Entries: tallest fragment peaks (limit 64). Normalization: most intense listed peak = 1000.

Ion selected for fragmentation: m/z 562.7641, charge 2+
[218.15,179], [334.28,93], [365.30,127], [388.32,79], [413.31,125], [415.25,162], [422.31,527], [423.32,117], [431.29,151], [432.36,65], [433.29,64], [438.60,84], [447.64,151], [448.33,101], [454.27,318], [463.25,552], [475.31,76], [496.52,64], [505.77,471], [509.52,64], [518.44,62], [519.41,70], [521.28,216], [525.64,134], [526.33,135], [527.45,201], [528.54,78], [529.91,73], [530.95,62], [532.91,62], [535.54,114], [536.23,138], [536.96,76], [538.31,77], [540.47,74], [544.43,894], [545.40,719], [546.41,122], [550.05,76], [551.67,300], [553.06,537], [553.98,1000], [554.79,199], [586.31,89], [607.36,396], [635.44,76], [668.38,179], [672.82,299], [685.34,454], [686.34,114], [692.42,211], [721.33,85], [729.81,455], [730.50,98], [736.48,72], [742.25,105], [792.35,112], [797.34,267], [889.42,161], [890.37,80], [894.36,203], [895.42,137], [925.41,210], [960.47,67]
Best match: ETSDGNVGFAK
Confidence in the match: 99%
PTMs: none; Precursor error: -0.8 ppm; Matched intensity: 31%
Assignments: 218.15: y2, 365.30: y3, 422.31: y4, 423.32: y4 iso1, 447.64: y9^2+, 521.28: y5, 553.98: prec-18^2+, 586.31: b6-18, 635.44: y6, 685.34: b7-18, 686.34: b7-18 iso1, 692.42: y7, 742.25: b8-18, 889.42: b9-18, 894.36: y9, 895.42: y9 iso1, 960.47: b10-18

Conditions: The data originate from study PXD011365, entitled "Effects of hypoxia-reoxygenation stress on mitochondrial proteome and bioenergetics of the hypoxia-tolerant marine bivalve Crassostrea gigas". Sample organism: Magallana gigas. Experimental condition: material: gill mitochondria; extract: phosphoprotein-enriched mitochondrial proteins. The digesting enzyme was trypsin. Fragments were measured at unit resolution, so match them within 0.5 m/z.